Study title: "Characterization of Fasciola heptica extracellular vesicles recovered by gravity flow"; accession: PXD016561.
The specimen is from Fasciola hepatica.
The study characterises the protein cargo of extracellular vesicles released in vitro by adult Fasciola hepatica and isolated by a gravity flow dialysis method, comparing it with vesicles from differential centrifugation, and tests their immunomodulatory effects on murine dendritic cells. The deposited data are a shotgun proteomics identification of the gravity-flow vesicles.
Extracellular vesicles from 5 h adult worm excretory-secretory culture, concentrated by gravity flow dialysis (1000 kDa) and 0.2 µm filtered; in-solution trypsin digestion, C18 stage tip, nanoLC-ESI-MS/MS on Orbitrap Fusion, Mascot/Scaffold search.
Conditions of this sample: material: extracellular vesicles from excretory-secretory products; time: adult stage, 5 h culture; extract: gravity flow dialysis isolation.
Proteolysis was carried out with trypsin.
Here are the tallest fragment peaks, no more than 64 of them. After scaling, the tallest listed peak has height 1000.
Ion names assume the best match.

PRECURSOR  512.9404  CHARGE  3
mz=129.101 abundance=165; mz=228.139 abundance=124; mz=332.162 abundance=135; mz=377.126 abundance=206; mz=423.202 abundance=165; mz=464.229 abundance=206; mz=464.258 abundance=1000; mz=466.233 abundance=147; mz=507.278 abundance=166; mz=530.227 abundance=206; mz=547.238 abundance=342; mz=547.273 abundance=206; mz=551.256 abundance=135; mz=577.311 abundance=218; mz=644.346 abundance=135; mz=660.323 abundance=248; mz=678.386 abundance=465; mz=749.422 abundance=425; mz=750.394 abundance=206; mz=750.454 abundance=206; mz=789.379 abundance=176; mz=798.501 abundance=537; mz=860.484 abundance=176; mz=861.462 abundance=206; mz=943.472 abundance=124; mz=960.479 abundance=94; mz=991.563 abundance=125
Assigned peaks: 464.258 y4, 678.386 y6, 749.422 y7, 960.479 b9, 129.101 y1-H2O, 530.227 b5-NH3, 943.472 b9-NH3, 332.162 internal LAM[+15.9949]
Top candidate: TNLAM[+15.9949]LQATLPGYK 90%
Molecular formula: C68H113N17O21S
Bond coverage: 4 of 13
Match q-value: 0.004
Source protein: phosphoenolpyruvate carboxykinase (GTP) (D915_000563, A0A4E0RNQ1)
Location: 324-337
Species: Fasciola hepatica
Neutral mass: 1535.799 Da
Order taken from the database: T1-Q7, P11-K14